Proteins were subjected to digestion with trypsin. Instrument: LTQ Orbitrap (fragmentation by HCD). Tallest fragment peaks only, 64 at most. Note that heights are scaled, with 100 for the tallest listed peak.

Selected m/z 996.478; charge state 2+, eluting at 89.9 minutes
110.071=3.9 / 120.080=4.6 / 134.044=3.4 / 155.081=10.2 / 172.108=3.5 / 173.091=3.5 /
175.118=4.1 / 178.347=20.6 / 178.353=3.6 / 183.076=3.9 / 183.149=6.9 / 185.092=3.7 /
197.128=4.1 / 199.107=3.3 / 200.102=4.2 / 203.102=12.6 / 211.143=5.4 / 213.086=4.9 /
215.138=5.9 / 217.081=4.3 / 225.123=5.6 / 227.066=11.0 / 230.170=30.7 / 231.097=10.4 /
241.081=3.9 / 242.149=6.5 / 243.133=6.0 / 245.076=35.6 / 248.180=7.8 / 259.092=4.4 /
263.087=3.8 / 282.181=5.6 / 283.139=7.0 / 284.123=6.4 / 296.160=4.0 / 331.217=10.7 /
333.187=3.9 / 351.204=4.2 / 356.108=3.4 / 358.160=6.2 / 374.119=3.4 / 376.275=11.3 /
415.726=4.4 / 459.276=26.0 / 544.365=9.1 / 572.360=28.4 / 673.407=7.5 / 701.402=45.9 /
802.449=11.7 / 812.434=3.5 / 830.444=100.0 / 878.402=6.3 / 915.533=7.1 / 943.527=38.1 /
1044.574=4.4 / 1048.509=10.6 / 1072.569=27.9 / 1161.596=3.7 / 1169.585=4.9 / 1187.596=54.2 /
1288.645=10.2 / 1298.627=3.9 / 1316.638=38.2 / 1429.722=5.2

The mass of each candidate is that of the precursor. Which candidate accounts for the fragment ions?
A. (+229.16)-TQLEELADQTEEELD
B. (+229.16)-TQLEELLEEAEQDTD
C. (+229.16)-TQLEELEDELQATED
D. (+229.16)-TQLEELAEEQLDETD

Candidate C, (+229.16)-TQLEELEDELQATED. Count of matched b and y ions: 7 for A, 7 for B, 12 for C and 7 for D.

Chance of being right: 99%
Matched peaks:
| m/z | ion |
|---|---|
| 134.044 | y1 |
| 155.081 | AT-18 internal |
| 172.108 | QA-28 internal |
| 173.091 | AT internal |
| 200.102 | QA internal |
| 203.102 | TE-28 internal |
| 213.086 | TE-18 internal |
| 215.138 | LE-28 internal |
| 225.123 | LE-18 internal |
| 230.170 | cleaved tag |
| 231.097 | TE internal |
| 241.081 | EE-18 internal |
| 242.149 | QL internal |
| 243.133 | LE internal |
| 245.076 | y2-18 |
| 259.092 | EE internal |
| 263.087 | y2 |
| 331.217 | b1 |
| 356.108 | EDE-18 internal |
| 358.160 | LED internal |
| 374.119 | EDE internal |
| 459.276 | b2 |
| 544.365 | a3 |
| 572.360 | b3 |
| 673.407 | a4 |
| 701.402 | b4 |
| 802.449 | a5 |
| 812.434 | b5-18 |
| 830.444 | b5 |
| 915.533 | a6 |
| 943.527 | b6 |
| 1044.574 | a7 |
| 1072.569 | b7 |
| 1169.585 | b8-18 |
| 1187.596 | b8 |
| 1288.645 | a9 |
| 1298.627 | b9-18 |
| 1316.638 | b9 |
| 1429.722 | b10 |